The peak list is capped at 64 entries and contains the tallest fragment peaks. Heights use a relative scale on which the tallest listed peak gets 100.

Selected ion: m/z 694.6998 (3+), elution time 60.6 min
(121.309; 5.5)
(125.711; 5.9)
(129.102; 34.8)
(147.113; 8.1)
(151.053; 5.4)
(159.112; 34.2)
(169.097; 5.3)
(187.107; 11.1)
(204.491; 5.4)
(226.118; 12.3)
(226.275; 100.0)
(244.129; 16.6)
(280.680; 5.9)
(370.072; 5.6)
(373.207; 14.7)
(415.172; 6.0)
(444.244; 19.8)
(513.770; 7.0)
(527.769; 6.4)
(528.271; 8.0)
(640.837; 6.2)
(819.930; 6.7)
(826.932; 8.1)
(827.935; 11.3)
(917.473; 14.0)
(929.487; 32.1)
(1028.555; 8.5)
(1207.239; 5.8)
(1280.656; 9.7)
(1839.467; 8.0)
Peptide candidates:
1. SVDKPIYNHVSGLIDAPEK, probability 0.90
Modifications: none; Formula: C93H148N24O30; Precursor mass error: -0.8 ppm; Explained intensity: 58%; Cleavages seen: 8 of 18; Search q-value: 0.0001; Protein: Phosphoribulokinase, chloroplastic (PRKA, P19824); Species: Chlamydomonas reinhardtii; Neutral mass: 2081.078 Da
Fragment annotation: 147.113 y1 +K; 373.207 y3 +PE; 444.244 y4 +A; 929.487 y9; 1028.555 y10 +V; 826.932 y15^2; 187.107 b2 +SV; 917.473 b8; 527.769 b9^2 +H; 819.930 b15^2; 129.102 y1-H2O; 169.097 b2-H2O; 159.112 a2; 226.118 internal VSG-H2O; 244.129 internal VSG; 415.172 internal YNH; 528.271 b9^2 13C

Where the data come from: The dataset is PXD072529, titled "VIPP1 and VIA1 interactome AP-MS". Organisms in this study: Synechocystis sp. PCC 6803 and Chlamydomonas reinhardtii. Digitonin lysis, anti-VIPP1 (Protein A Dynabeads) or anti-FLAG M2 immunoprecipitation, SDS-PAGE, in-gel reduction, alkylation and trypsin digestion; nano-LC C18 with Orbitrap Exploris 480 FAIMS DDA or Orbitrap Astral DIA. The sample: extract: co-immunoprecipitation eluate, in-gel trypsin digest. Proteolytic enzyme: trypsin. Fragmentation was done with HCD.